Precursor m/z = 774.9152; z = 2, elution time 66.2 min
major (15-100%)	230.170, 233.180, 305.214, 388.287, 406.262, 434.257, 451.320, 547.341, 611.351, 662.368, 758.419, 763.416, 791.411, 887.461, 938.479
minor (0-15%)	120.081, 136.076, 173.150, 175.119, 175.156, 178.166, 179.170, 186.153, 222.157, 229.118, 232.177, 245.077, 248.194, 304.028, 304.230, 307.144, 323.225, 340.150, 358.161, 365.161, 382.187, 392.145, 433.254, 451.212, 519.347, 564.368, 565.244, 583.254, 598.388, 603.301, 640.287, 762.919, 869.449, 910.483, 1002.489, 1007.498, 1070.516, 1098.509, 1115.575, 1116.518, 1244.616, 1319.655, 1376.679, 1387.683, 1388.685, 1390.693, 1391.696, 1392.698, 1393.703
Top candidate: [+304.2071]-EIDEFC[+57.0215]K[+304.2071]
Certainty: 99%
Modified residues: a TMTpro tag on the N-terminus, carbamidomethylation on C6 and a TMTpro tag on K7
Precursor error: +0.5 ppm
Matched intensity: 67%
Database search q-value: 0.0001
Source protein: Sorbitol dehydrogenase (Sord, P27867)
Residues: 101-107
Taxon: Rattus norvegicus
Neutral mass: 1547.816 Da
Residues the ladder does not order: none
Peak assignments:
120.081,Imm-F
229.118,int(ID)
245.077,int(DE)
305.214,tag ion
340.150,int(IDE-H2O)
358.161,int(IDE)
392.145,int(DEF)
406.262,a1
434.257,b1
451.320,y1
519.347,a2
547.341,b2
611.351,y2
662.368,b3
758.419,y3
763.416,a4
791.411,b4
869.449,y4-H2O
887.461,y4
910.483,a5
938.479,b5
1002.489,y5
1070.516,a6
1098.509,b6
1115.575,y6

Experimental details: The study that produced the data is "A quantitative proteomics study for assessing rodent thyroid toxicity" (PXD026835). The sample was prepared from Rattus norvegicus. Experimental condition: strain: Wistar (RjHan:WI), male; material: liver; fraction: 2. The sample was digested using trypsin. Mass spectrometer Q Exactive HF, fragmentation HCD.